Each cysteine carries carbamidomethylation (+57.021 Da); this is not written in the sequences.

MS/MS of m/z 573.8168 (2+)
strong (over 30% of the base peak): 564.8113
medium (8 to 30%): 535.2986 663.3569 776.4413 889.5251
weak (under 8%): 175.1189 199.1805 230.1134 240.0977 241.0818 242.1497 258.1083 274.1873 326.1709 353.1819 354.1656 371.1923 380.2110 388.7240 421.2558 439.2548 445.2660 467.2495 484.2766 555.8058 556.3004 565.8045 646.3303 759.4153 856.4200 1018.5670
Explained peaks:
175.1189  y1+ +R
274.1873  y2+ +V
421.2558  y3+ +F
535.2986  y4+ +N
663.3569  y5+ +Q
776.4413  y6+ +I
388.7240  y6++
889.5251  y7+ +I
445.2660  y7++
1018.5670  y8+ +E
258.1083  b2+ +QE
371.1923  b3+ +I
484.2766  b4+ +I
646.3303  y5-NH3+
759.4153  y6-NH3+
380.2110  y6-NH3++
240.0977  b2-H2O+
241.0818  b2-NH3+
353.1819  b3-H2O+
354.1656  b3-NH3+
467.2495  b4-NH3+
856.4200  b7-NH3+
230.1134  a2+
564.8113  p-H2O++
242.1497  internal IQ
Match: QEIIQNFVR
Probability: 99%
Modifications: none
Error: -0.2 ppm
Share of listed intensity explained: 94%
Backbone bonds with an ion: 8 of 8
Order not shown by the fragments: none

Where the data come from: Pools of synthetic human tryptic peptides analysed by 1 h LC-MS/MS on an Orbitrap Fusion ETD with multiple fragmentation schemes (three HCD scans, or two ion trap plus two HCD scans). Conditions of this sample: run type: standard. Spectra were acquired by HCD fragmentation. The peptides are synthetic standards.